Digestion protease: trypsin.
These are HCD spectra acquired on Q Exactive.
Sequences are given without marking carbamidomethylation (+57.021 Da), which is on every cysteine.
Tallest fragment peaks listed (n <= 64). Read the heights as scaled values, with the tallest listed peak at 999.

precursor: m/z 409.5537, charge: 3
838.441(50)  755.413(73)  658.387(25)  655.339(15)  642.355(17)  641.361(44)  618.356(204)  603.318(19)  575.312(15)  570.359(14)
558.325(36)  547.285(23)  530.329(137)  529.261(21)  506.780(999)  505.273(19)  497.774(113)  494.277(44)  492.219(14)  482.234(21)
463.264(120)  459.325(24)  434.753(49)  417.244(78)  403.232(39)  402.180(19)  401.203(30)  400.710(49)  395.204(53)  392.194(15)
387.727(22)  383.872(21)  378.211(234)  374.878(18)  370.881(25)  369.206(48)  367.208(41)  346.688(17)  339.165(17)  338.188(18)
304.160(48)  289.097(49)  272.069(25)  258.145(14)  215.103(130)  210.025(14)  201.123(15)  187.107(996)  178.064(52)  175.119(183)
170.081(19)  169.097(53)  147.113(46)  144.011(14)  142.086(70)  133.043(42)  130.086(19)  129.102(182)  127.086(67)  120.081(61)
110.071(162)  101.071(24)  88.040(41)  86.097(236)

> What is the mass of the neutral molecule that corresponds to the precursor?
With 1.00728 as the proton mass, (m/z − 1.00728) × 3 = 1225.639 Da.

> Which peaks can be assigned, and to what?
175.12 -> y1 +R, 403.23 -> y3 +LD, 618.36 -> y5 +SK, 755.41 -> y6 +H, 378.21 -> y6^2, 434.75 -> y7^2 +L, 463.26 -> y8^2 +G, 506.78 -> y9^2 +S, 338.19 -> y9^3, 215.10 -> b2 +DV, 369.21 -> y6-H2O^2, 497.77 -> y9-H2O^2, 88.04 -> a1, 187.11 -> a2, 258.15 -> SGL internal, 395.20 -> SGLH internal, 86.10 -> L/I immonium, 110.07 -> H immonium

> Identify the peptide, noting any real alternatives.
#1 DVSGLHSKLDR (confidence 0.99)